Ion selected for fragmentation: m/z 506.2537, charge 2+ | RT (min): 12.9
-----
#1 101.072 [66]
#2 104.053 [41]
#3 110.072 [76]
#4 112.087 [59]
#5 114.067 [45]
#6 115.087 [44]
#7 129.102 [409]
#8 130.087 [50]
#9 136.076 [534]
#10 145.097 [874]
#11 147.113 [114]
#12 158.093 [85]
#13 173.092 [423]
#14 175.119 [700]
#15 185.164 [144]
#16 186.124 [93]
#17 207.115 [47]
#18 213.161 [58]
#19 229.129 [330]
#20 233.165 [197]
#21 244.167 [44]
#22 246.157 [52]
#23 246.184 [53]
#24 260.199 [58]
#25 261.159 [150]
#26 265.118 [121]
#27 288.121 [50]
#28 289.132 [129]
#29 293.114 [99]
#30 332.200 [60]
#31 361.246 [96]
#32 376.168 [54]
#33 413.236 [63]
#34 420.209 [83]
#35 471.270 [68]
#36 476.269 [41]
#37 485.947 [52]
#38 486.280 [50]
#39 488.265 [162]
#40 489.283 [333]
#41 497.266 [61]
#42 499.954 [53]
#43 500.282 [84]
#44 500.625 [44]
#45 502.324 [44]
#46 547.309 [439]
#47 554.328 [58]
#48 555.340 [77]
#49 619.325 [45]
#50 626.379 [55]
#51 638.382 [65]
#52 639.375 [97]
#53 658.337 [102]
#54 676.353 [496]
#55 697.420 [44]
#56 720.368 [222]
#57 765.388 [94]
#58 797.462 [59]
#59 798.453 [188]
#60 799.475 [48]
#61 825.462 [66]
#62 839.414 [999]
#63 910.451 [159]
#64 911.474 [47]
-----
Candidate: TAYEGETIK, probability 99%
Calculated monoisotopic mass: 1010.4920 Da; Precursor mass error: +0.8 ppm; Matched intensity: 52%; Bond coverage: 7 of 8; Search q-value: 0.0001; Organism: Akkermansia muciniphila; Measured neutral mass: 1010.493 Da
Assigned peaks:
129.102 → y1-H2O
130.087 → y1-NH3
136.076 → immonium Y
145.097 → a2
147.113 → y1
173.092 → b2
260.199 → y2
265.118 → int. YE-CO
288.121 → int. GET
293.114 → int. YE
361.246 → y3
420.209 → y7²⁺
547.309 → y5
658.337 → y6-H2O
676.353 → y6
839.414 → y7
910.451 → y8

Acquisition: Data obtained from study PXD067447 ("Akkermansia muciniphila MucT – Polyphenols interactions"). The sample was prepared from Akkermansia muciniphila ATCC BAA-835. Recorded for this sample: strain: MucT (ATCC BAA-835); material: cells; medium: basal medium; treatment: vehicle control; time: 12 h. Protein cleavage by trypsin. Acquisition: HCD on Orbitrap Exploris 480.